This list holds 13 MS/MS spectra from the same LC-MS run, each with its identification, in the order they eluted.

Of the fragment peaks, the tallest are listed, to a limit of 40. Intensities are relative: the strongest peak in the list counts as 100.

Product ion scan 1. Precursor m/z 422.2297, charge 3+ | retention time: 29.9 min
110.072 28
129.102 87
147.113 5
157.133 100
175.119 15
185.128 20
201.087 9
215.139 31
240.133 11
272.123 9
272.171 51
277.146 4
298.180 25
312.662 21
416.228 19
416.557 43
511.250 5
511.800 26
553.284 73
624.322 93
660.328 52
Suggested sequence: QKAEALAGSHPR (90%)
Explained intensity: 69% | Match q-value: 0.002 | From protein: 7-methyl-GTP pyrophosphatase (maf-2, Q88LM1) | Species: Pseudomonas putida | Neutral mass: 1263.667 Da
Peak labels: 110.072 is imm. H; 157.133 is internal-AL-CO; 175.119 is y1; 185.128 is internal-AL; 201.087 is internal-AE; 240.133 is b2-NH3; 272.123 is internal-AEA; 272.171 is y2; 277.146 is y5++; 312.662 is y6++; 416.228 is p-H2O+++; 416.557 is p-NH3+++; 511.250 is b5-NH3; 553.284 is y5; 624.322 is y6

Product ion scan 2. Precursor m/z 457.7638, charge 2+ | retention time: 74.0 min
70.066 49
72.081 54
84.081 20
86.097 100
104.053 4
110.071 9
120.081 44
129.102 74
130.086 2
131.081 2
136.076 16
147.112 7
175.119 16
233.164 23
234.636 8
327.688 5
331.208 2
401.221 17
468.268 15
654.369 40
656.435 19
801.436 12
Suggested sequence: IFSVHGVR (98%)
Explained intensity: 64% | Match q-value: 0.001 | From protein: Ribosome maturation factor RimM (rimM, Q88MV5) | Species: Pseudomonas putida | Neutral mass: 913.513 Da
Peak labels: 72.081 is imm. V; 86.097 is imm. L/I; 110.071 is imm. H; 120.081 is imm. F; 175.119 is y1; 233.164 is a2; 234.636 is y4++; 327.688 is y6++; 331.208 is y3; 401.221 is y7++; 468.268 is y4; 654.369 is y6; 801.436 is y7

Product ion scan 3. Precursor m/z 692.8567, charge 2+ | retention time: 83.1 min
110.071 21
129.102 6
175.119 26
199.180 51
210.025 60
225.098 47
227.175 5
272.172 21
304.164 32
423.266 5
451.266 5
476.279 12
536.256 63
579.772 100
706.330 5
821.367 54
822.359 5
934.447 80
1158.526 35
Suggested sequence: LISHLDDDTISR (99%)
Explained intensity: 80% | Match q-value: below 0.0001 | From protein: Alkanesulfonate monooxygenase (ssuD, Q88R95) | Species: Pseudomonas putida | Neutral mass: 1383.699 Da
Peak labels: 110.071 is imm. H; 175.119 is y1; 199.180 is a2; 225.098 is internal-SH; 227.175 is b2; 451.266 is b4; 476.279 is y4; 536.256 is y9++; 579.772 is y10++; 706.330 is y6; 821.367 is y7; 934.447 is y8; 1158.526 is y10

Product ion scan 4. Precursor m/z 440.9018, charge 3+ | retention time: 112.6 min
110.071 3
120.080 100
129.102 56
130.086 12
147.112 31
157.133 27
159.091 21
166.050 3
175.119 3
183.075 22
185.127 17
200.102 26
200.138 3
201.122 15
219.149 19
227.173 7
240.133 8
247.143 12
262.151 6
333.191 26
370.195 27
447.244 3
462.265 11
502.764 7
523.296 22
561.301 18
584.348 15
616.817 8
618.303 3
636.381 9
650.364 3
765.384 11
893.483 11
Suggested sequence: AQVEKDGFIWK (99%)
Explained intensity: 63% | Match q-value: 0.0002 | From protein: Mannose/glucose ABC transporter, glucose-binding periplasmic protein (gtsA, Q88P38) | Species: Pseudomonas putida | Neutral mass: 1319.684 Da
Peak labels: 120.080 is imm. F; 129.102 is y1-H2O; 130.086 is y1-NH3; 147.112 is y1; 159.091 is imm. W; 183.075 is b2-NH3; 200.102 is b2; 333.191 is y2; 447.244 is y7++; 502.764 is y8-H2O++; 561.301 is y9++; 616.817 is y10-NH3++; 650.364 is y5; 765.384 is y6; 893.483 is y7

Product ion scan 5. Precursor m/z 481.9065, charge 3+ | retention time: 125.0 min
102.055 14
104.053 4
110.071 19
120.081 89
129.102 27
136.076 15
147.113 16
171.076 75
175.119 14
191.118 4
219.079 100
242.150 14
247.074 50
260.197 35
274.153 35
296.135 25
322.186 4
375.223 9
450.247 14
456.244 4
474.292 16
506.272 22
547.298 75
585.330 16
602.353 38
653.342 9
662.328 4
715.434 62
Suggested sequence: SAHPLFEDPQFR (99%)
Explained intensity: 40% | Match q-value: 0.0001 | From protein: Quality control serine endoprotease DegS (degS, Q88NB1) | Species: Pseudomonas putida | Neutral mass: 1442.698 Da
Peak labels: 102.055 is imm. E; 110.071 is imm. H; 120.081 is imm. F; 175.119 is y1; 274.153 is y4++; 296.135 is b3; 322.186 is y2; 450.247 is y3; 506.272 is b5; 547.298 is y4; 653.342 is b6; 662.328 is y5

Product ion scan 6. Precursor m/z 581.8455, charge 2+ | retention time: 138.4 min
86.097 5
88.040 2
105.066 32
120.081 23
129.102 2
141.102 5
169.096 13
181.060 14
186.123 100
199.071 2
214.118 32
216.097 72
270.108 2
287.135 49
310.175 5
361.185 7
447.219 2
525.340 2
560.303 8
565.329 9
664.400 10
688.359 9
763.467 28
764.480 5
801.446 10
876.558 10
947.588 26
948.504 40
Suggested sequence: SQAIVVAALYK (99%)
Explained intensity: 42% | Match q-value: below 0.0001 | From protein: tRNA uridine(34) hydroxylase (trhO, Q88M17) | Species: Pseudomonas putida | Neutral mass: 1161.676 Da
Peak labels: 86.097 is imm. L/I; 129.102 is y1-H2O; 199.071 is b2-NH3; 216.097 is b2; 270.108 is b3-NH3; 287.135 is b3; 310.175 is y2; 565.329 is y5; 664.400 is y6; 763.467 is y7; 876.558 is y8; 947.588 is y9
Probably co-isolated: NVFLQLNADK [z=2] - 214.118 is b2; 361.185 is b3; 447.219 is y4; 560.303 is y5; 688.359 is y6; 801.446 is y7

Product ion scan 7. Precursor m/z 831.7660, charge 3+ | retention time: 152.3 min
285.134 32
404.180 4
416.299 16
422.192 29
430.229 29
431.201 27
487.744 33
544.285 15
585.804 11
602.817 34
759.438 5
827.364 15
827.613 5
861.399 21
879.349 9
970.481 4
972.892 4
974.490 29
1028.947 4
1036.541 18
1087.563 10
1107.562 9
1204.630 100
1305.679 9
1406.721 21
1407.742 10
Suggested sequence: FHHPENVLITTPANYVEDLRK (99%)
Explained intensity: 82% | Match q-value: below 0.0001 | From protein: Glycine--tRNA ligase beta subunit (glyS, Q88RR9) | Species: Pseudomonas putida | Neutral mass: 2492.276 Da
Peak labels: 285.134 is b2; 404.180 is b3-H2O; 416.299 is y3; 422.192 is b3; 431.201 is b7++; 487.744 is b8++; 544.285 is b9++; 585.804 is b10-H2O++; 602.817 is y10++; 759.438 is y6; 861.399 is b7; 974.490 is b8; 1036.541 is y8; 1087.563 is b9; 1204.630 is y10; 1305.679 is y11; 1406.721 is y12

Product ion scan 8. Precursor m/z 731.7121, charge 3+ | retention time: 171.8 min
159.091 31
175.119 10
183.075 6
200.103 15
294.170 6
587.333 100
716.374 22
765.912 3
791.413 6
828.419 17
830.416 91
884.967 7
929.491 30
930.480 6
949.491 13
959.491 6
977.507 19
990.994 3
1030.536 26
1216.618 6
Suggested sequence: AQGQGLHVSVWTVNEPALMR (90%)
Explained intensity: 88% | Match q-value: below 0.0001 | From protein: Glycerophosphoryl diester phosphodiesterase (ugpQ, Q88KY7) | Species: Pseudomonas putida | Neutral mass: 2192.114 Da
Peak labels: 159.091 is imm. W; 175.119 is y1; 183.075 is b2-NH3; 200.103 is b2; 294.170 is y5++; 587.333 is y5; 716.374 is y6; 791.413 is b8; 830.416 is y7; 929.491 is y8; 959.491 is b10-H2O; 977.507 is b10; 1030.536 is y9; 1216.618 is y10

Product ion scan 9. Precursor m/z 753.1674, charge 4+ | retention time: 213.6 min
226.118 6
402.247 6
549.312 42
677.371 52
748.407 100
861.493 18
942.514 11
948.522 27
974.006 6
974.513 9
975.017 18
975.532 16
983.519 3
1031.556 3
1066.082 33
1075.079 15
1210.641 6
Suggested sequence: ALGELNLRDLDKAPQLSGGLSIAQFNLR (90%)
Explained intensity: 91% | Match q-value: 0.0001 | From protein: AsmA domain-containing protein (PP_0287, Q88R47) | Species: Pseudomonas putida | Neutral mass: 3008.640 Da
Peak labels: 226.118 is internal-PQ; 402.247 is y3; 549.312 is y4; 677.371 is y5; 748.407 is y6; 861.493 is y7; 942.514 is y26+++; 948.522 is y8; 975.017 is b19++; 1031.556 is b20++; 1066.082 is b21-H2O++; 1075.079 is b21++; 1210.641 is b11

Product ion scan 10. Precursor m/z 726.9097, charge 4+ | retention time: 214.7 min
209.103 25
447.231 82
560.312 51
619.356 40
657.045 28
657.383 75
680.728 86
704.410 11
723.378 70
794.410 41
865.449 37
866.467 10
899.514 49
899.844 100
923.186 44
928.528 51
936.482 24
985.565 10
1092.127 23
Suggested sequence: HAVSLRPAVINDRDLVVIAAAYLGNTR (90%)
Explained intensity: 86% | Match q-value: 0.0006 | From protein: Pantothenate synthetase (panC, Q88DW8) | Species: Pseudomonas putida | Neutral mass: 2903.610 Da
Peak labels: 209.103 is b2; 447.231 is y4; 560.312 is y5; 619.356 is b17+++; 657.045 is b18+++; 680.728 is b19+++; 704.410 is b20+++; 723.378 is y6; 794.410 is y7; 865.449 is y8; 899.514 is y25+++; 899.844 is y25+++ 13C; 923.186 is y26+++; 928.528 is b17++; 936.482 is y9

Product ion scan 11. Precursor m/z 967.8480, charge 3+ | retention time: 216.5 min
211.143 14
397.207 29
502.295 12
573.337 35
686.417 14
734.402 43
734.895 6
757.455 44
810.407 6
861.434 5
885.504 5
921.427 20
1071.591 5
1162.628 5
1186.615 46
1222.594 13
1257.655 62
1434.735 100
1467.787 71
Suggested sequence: VLGMIPHATLESGQPIADWQALAQQVK (90%)
Explained intensity: 91% | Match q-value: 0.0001 | From protein: LolC (lolC, Q88KY5) | Species: Pseudomonas putida | Neutral mass: 2900.522 Da
Peak labels: 211.143 is internal-IP; 397.207 is internal-PIAD; 502.295 is y4; 573.337 is y5; 686.417 is y6; 734.402 is y13++; 757.455 is y7; 885.504 is y8; 1071.591 is y9; 1162.628 is b11; 1186.615 is y10; 1257.655 is y11; 1434.735 is b14; 1467.787 is y13

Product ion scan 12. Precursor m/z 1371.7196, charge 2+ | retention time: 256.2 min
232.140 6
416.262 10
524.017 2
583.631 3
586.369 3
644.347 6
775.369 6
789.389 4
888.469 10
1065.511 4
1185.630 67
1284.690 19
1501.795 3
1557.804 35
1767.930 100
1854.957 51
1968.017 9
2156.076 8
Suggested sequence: VVVTGMGMLSPLGTDVPSTWQGILAGR (90%)
Explained intensity: 95% | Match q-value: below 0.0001 | From protein: 3-oxoacyl-[acyl-carrier-protein] synthase 2 (fabF, Q88LL4) | Species: Pseudomonas putida | Neutral mass: 2741.425 Da
Peak labels: 232.140 is y2; 416.262 is y4; 586.369 is y6; 644.347 is b7; 775.369 is b8; 888.469 is b9; 1185.630 is b12; 1284.690 is y12; 1557.804 is b16; 1767.930 is y17; 1854.957 is y18; 1968.017 is y19; 2156.076 is y21

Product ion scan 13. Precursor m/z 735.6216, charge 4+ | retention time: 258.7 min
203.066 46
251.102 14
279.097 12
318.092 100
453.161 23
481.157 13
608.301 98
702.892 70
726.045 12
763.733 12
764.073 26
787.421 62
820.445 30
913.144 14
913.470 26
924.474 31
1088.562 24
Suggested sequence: SDDYVAIAEKAEQDLRDLLSVPSNYK (90%)
Explained intensity: 96% | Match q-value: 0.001 | From protein: Phosphoserine aminotransferase (serC, Q88M07) | Species: Pseudomonas putida | Neutral mass: 2938.457 Da
Peak labels: 203.066 is b2; 251.102 is internal-DY-CO; 279.097 is internal-DY; 318.092 is b3; 453.161 is a4; 481.157 is b4; 608.301 is y5; 702.892 is y12++; 726.045 is y19+++; 763.733 is y20+++; 764.073 is y20+++ 13C; 787.421 is y21+++; 820.445 is y22+++; 913.144 is y24+++; 924.474 is y16++; 1088.562 is y19++

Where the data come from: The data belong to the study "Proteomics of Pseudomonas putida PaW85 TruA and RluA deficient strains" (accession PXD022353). Sample species: Pseudomonas putida KT2440. Enzyme: trypsin. Instrument | LTQ Orbitrap XL.